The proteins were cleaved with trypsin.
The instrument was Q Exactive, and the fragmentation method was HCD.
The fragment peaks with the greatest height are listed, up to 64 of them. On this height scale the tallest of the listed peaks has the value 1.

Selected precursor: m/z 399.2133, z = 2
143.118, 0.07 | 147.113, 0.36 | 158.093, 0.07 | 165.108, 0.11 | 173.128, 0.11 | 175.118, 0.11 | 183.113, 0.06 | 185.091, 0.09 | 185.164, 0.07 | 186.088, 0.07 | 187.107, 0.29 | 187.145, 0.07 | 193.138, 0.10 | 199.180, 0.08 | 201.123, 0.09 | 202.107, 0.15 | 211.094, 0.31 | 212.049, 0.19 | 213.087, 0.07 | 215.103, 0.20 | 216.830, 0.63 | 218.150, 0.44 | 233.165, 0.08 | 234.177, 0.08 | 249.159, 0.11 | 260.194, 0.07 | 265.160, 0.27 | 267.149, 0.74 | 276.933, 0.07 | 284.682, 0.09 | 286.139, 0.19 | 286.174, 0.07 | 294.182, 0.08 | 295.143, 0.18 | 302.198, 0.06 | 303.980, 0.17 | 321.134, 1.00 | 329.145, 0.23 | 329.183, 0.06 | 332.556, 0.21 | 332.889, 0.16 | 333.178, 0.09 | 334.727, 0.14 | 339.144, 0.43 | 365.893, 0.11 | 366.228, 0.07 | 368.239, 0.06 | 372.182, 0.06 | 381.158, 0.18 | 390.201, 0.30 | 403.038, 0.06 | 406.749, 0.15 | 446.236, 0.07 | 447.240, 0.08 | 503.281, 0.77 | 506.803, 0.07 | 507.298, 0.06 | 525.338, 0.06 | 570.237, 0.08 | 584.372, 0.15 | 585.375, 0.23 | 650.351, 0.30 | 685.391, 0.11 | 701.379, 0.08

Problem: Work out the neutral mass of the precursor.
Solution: 796.412 Da, calculated as (m/z − 1.00728) × 2.

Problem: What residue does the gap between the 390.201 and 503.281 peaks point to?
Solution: The match is leucine or isoleucine (L/I): gap 113.080, residue mass 113.084.

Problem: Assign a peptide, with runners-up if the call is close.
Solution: FFIGDAK [0.99]

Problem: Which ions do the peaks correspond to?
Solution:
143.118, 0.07 unknown | 147.113, 0.36 y1 | 158.093, 0.07 unknown | 165.108, 0.11 unknown | 173.128, 0.11 unknown | 175.118, 0.11 unknown | 183.113, 0.06 unknown | 185.091, 0.09 unknown | 185.164, 0.07 unknown | 186.088, 0.07 unknown | 187.107, 0.29 unknown | 187.145, 0.07 unknown | 193.138, 0.10 unknown | 199.180, 0.08 unknown | 201.123, 0.09 y2-NH3 | 202.107, 0.15 unknown | 211.094, 0.31 unknown | 212.049, 0.19 unknown | 213.087, 0.07 unknown | 215.103, 0.20 unknown | 216.830, 0.63 unknown | 218.150, 0.44 y2 | 233.165, 0.08 unknown | 234.177, 0.08 unknown | 249.159, 0.11 unknown | 260.194, 0.07 unknown | 265.160, 0.27 unknown | 267.149, 0.74 a2 | 276.933, 0.07 unknown | 284.682, 0.09 unknown | 286.139, 0.19 int(IGD) | 286.174, 0.07 unknown | 294.182, 0.08 unknown | 295.143, 0.18 b2 | 302.198, 0.06 unknown | 303.980, 0.17 unknown | 321.134, 1.00 unknown | 329.145, 0.23 unknown | 329.183, 0.06 unknown | 332.556, 0.21 unknown | 332.889, 0.16 unknown | 333.178, 0.09 y3 | 334.727, 0.14 unknown | 339.144, 0.43 unknown | 365.893, 0.11 unknown | 366.228, 0.07 unknown | 368.239, 0.06 unknown | 372.182, 0.06 y4-H2O | 381.158, 0.18 unknown | 390.201, 0.30 y4 | 403.038, 0.06 unknown | 406.749, 0.15 unknown | 446.236, 0.07 unknown | 447.240, 0.08 b4-H2O | 503.281, 0.77 y5 | 506.803, 0.07 unknown | 507.298, 0.06 unknown | 525.338, 0.06 unknown | 570.237, 0.08 unknown | 584.372, 0.15 unknown | 585.375, 0.23 unknown | 650.351, 0.30 y6 | 685.391, 0.11 unknown | 701.379, 0.08 unknown

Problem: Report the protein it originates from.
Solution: Aquaporin-8 (AQP8, A0A3S5ZPM1), residues 316 to 322.

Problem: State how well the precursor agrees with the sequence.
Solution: Calculated m/z 399.2132 implies an error of +0.1 ppm.

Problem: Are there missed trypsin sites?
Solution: None.

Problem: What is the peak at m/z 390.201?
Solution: That's y4 at m/z 390.201, in other words the last 4 residues (GDAK), charge 1+.